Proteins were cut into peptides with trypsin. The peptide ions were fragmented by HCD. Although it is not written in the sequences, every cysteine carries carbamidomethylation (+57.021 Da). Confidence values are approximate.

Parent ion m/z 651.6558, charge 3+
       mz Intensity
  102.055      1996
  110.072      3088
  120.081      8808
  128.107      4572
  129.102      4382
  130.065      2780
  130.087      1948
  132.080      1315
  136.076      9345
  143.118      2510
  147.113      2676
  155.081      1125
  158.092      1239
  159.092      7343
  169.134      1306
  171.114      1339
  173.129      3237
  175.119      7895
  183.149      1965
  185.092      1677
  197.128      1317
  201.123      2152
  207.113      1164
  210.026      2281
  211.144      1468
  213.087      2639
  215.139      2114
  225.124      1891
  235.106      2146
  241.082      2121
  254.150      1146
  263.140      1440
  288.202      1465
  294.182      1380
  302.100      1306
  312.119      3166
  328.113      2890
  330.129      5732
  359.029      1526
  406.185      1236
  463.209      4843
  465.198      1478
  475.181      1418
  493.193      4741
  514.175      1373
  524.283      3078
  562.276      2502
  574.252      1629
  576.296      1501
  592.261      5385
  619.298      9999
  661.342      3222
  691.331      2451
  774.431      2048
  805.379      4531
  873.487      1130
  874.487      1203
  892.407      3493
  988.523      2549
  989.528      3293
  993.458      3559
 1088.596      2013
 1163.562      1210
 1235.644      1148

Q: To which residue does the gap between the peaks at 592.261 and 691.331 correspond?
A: It works out to 99.070, which fits valine (V) (residue mass 99.068).

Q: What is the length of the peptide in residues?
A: The peptide has 18 residues.

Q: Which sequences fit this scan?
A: (+42.01)-ESAYVVVGITSWGVGCAR - 0.99

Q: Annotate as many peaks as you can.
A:
| m/z | ion |
|---|---|
| 102.055 | Imm-E |
| 136.076 | Imm-Y |
| 143.118 | internal-GI-CO |
| 158.092 | y1-NH3 |
| 159.092 | Imm-W |
| 171.114 | internal-GI |
| 175.119 | y1 |
| 197.128 | internal-IT-H2O |
| 207.113 | internal-AY-CO |
| 215.139 | internal-IT |
| 235.106 | internal-AY |
| 241.082 | b2-H2O |
| 263.140 | internal-YV |
| 312.119 | b3-H2O |
| 330.129 | b3 |
| 406.185 | y3 |
| 463.209 | y4 |
| 465.198 | a4 |
| 475.181 | b4-H2O |
| 493.193 | b4 |
| 562.276 | y5 |
| 574.252 | b5-H2O |
| 592.261 | b5 |
| 619.298 | y6 |
| 691.331 | b6 |
| 805.379 | y7 |
| 892.407 | y8 |
| 993.458 | y9 |
| 1163.562 | y11 |

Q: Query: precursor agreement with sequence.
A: Using the theoretical m/z of 651.6560, one obtains an error of -0.3 ppm.

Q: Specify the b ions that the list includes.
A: b3, b4, b5 and b6.

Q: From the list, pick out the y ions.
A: y1, y3, y4, y5, y6, y7, y8, y9 and y11.

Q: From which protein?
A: Acrosin (ACR, P10323), residues 251 to 268.